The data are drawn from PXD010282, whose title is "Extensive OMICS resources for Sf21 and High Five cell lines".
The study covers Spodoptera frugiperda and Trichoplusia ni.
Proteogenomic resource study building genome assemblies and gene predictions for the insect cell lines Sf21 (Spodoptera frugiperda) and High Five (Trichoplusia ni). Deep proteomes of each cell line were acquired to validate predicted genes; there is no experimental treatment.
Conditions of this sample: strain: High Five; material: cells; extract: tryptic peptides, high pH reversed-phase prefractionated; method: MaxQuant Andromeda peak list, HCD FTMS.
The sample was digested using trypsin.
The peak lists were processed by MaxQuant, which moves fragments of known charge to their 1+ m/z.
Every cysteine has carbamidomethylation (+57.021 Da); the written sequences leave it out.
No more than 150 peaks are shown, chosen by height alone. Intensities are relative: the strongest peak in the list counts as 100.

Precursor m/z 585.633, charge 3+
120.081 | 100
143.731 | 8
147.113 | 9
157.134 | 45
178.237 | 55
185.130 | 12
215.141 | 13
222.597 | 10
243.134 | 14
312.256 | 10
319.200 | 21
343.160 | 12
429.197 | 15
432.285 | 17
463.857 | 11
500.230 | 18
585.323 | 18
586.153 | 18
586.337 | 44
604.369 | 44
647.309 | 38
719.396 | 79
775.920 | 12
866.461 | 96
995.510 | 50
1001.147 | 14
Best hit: ALEDAFLEFDATIATK 99%
Modified residues: none
Formula: C80H123N17O27
Calculated mass: 1753.8774 Da
Explained intensity: 73%
Source protein: protein-serine/threonine phosphatase (LOC113505975, A0A7E5WWV2)
Residues: 90-105
Organism: Trichoplusia ni
Stretches of unproven order: A1-L2, E3-D4, A11-T12, A14-T15
Fragment ions: 147.113 = y1, 319.200 = y3, 432.285 = y4, 604.369 = y6, 719.396 = y7, 866.461 = y8, 995.510 = y9, 185.130 = b2, 429.197 = b4, 500.230 = b5, 647.309 = b6, 157.134 = a2, 215.141 = int TI, 243.134 = int LE, 120.081 = imm. F